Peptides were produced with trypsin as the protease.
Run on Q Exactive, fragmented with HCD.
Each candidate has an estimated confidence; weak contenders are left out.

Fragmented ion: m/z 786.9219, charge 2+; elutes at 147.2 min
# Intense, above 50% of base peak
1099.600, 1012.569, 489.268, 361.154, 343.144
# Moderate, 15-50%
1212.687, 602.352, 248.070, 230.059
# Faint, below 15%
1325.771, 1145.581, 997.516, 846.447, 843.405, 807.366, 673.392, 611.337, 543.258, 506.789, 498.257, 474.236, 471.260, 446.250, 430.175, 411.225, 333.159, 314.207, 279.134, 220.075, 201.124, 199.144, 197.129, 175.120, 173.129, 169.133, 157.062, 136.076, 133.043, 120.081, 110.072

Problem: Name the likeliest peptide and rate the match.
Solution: C(cam)SILSPELALPTGSK [99%]

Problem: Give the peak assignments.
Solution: 133.043 a1; 173.129 SI-CO internal; 201.124 SI internal; 220.075 a2; 230.059 b2-H2O; 248.070 b2; 314.207 SIL internal; 333.159 a3; 343.144 b3-H2O; 361.154 b3; 411.225 PELA internal; 471.260 y5-H2O; 474.236 b4; 489.268 y5; 506.789 y10++; 543.258 b5-H2O; 602.352 y6; 673.392 y7; 1012.569 y10; 1099.600 y11; 1212.687 y12; 1325.771 y13

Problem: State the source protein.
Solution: E3 ubiquitin-protein ligase MYCBP2 (MYCBP2, A0A8V0X3S6, Gallus gallus), residues 1163 to 1177.